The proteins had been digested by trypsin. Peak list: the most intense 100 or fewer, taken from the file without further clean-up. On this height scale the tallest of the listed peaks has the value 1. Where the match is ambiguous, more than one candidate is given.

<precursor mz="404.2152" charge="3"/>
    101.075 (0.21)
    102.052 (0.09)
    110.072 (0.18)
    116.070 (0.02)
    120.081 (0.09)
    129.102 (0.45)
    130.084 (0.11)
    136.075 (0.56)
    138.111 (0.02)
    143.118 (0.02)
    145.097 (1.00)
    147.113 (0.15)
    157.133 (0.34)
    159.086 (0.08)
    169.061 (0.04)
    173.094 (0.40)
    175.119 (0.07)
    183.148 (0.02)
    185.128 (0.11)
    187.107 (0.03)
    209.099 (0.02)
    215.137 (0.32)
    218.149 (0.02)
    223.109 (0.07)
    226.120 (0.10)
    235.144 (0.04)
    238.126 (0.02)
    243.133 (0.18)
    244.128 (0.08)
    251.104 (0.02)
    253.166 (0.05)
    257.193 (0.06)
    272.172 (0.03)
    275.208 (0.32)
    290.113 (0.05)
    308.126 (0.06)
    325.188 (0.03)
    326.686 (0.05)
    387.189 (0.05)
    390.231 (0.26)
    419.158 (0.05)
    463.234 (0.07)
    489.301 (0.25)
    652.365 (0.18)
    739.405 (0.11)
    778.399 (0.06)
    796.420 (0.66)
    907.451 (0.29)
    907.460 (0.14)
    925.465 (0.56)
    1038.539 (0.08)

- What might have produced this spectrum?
  TAIEGSYVDKK
Probability: 0.99

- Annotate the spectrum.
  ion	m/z
y1-18	129.102
y1-17	130.084
immonium Y	136.075
a2	145.097
y1	147.113
internal AI-28	157.133
b2	173.094
internal AI	185.128
y3-17^2	187.107
internal IE-28	215.137
internal SY-28	223.109
internal IE	243.133
internal DK	244.128
internal SY	251.104
y2	275.208
internal GSY-18	290.113
internal GSY	308.126
y5^2	326.686
internal IEGS	387.189
y3	390.231
y8^2	463.234
y4	489.301
y5	652.365
y6	739.405
y7-18	778.399
y7	796.420
y8-18	907.451
y8	925.465
y9	1038.539

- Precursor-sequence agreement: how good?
  Expected m/z 404.2153; deviation -0.3 ppm.

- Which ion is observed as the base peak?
  The ion a2 accounts for m/z 145.097: the first 2 residues (TA), charge 1+, minus CO.

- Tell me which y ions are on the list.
  y1, y2, y3, y4, y5, y6, y7, y8 and y9.

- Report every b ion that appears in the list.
  b2.